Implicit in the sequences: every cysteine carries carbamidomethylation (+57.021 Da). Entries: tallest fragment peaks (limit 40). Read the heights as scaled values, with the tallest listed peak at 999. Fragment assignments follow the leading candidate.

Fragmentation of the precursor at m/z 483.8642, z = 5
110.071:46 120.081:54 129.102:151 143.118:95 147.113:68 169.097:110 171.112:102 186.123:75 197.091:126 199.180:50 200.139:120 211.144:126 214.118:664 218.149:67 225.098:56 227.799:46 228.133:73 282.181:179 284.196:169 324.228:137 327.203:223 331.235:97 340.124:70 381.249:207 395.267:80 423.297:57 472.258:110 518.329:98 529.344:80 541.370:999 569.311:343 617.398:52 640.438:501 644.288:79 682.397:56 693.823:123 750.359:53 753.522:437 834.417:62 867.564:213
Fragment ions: 147.113 [y1+ +K] | 518.329 [y5+] | 617.398 [y6+ +V] | 225.098 [b2+ +SH] | 340.124 [b3+ +D] | 644.288 [b11++] | 693.823 [b12++ +V] | 750.359 [b13++ +I] | 129.102 [y1-H2O+] | 682.397 [y13-NH3++] | 834.417 [b15-H2O++] | 110.071 [H immonium]
Top candidate: SHDPEEAIRHDVIVSIVTAAKK - good, 90%
Chemical formula: C105H175N31O34; Cleavages seen: 8 of 21; Source protein: Sister chromatid cohesion protein PDS5 homolog B (Pds5b, Q4VA53); Residues whose order the peaks leave open: S1-H2, P4-D11, V14-I16, T18-K21

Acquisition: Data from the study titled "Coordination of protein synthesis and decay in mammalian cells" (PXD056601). The analysed material came from Mus musculus. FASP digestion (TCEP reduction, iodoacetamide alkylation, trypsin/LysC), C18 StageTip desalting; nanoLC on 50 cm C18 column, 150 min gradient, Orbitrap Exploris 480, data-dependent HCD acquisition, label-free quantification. Enzymatic digestion was performed using trypsin. MS instrument: Orbitrap Exploris 480 | fragmentation: HCD.